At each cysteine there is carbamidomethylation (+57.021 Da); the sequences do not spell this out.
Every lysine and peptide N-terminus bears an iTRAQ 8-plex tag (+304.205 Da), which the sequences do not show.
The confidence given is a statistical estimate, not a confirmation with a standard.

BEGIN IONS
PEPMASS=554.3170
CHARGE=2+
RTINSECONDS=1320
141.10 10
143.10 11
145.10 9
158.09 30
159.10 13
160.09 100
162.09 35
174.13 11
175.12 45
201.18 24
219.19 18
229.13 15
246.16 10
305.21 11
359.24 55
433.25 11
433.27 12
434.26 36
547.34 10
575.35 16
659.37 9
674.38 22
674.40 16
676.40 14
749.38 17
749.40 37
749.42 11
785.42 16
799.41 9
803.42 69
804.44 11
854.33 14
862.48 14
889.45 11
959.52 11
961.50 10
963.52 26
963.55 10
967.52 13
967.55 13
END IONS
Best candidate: ELSDLAR
Probability: 85%
Competing matches: ELSDIAR 10%
Leucine and isoleucine cannot be told apart here.
Molecular formula: C40[13C]7H82N13[15N]O16; Calculated monoisotopic mass: 1106.6238 Da; Mass error: -4.0 ppm; Bond coverage: 5 of 6; Observed mass: 1106.619 Da; Order taken from the database: S3-D4
Fragment matches (best match): 175.12 -> y1 | 229.13 -> y2-NH3 | 246.16 -> y2 | 305.21 -> tag ion | 359.24 -> y3 | 434.26 -> b1 | 547.34 -> b2 | 674.38 -> y6 | 749.40 -> b4 | 862.48 -> b5

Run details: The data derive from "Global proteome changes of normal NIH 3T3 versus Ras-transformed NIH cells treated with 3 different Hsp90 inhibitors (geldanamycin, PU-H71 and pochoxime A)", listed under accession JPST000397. Organism: Mus musculus. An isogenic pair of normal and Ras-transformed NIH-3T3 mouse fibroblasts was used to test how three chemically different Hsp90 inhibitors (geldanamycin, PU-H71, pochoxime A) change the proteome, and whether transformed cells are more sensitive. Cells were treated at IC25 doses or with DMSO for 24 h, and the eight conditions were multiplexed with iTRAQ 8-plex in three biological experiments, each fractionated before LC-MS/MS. The sample: material: cultured fibroblast cells; time: 24 h treatment; medium: DMEM with 10% fetal bovine serum; mixed in run: normal NIH-3T3 and Ras-transformed NIH-3T3 cells treated with vehicle (DMSO), geldanamycin, PU-H71 or pochoxime A. Digest: trypsin. The peptides were measured on TripleTOF 5600.